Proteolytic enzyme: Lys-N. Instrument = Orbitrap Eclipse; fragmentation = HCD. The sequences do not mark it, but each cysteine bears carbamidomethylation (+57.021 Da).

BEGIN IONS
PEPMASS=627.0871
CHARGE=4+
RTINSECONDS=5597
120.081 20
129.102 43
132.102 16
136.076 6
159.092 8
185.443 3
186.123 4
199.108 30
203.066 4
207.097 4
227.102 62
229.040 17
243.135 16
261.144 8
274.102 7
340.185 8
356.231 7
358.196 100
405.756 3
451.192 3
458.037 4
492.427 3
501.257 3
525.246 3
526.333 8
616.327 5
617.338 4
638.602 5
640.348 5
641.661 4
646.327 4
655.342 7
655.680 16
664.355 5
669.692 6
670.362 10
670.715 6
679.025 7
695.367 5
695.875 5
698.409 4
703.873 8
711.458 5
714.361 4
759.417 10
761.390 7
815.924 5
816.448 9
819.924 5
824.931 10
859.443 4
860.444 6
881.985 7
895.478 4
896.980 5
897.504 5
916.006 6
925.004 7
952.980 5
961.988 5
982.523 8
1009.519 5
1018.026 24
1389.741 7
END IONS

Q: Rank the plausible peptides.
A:
1. KNLGIGKVSSFEEKMISDAIPEL: very high

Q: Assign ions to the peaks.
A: 132.102 = y1, 261.144 = y2, 358.196 = y3, 761.390 = y13 2+, 961.988 = y17 2+, 641.661 = y17 3+, 356.231 = b3, 526.333 = b5, 711.458 = b7, 405.756 = b8 2+, 1389.741 = b13, 695.367 = b13 2+, 759.417 = b14 2+, 824.931 = b15 2+, 925.004 = b17 2+, 982.523 = b18 2+, 655.342 = b18 3+, 1018.026 = b19 2+, 679.025 = b19 3+, 243.135 = y2-H2O, 340.185 = y3-H2O, 952.980 = y17-H2O 2+, 815.924 = b15-H2O 2+, 916.006 = b17-H2O 2+, 1009.519 = b19-NH3 2+, 186.123 = GK internal, 199.108 = PE-CO internal, 203.066 = SD internal, 227.102 = PE internal, 274.102 = SDA internal, 120.081 = imm F, 695.875 = b13 2+ 13C

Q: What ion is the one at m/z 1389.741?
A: m/z 1389.741 corresponds to b13, i.e. the first 13 residues (KNLGIGKVSSFEE), charge 1+.

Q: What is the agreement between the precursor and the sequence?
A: Calc. m/z 627.0872, error -0.1 ppm.

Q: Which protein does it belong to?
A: Malate dehydrogenase, mitochondrial (MDH2, P40926), residues 301 to 323.

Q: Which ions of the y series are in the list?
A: y1, y2, y3, y13 and y17.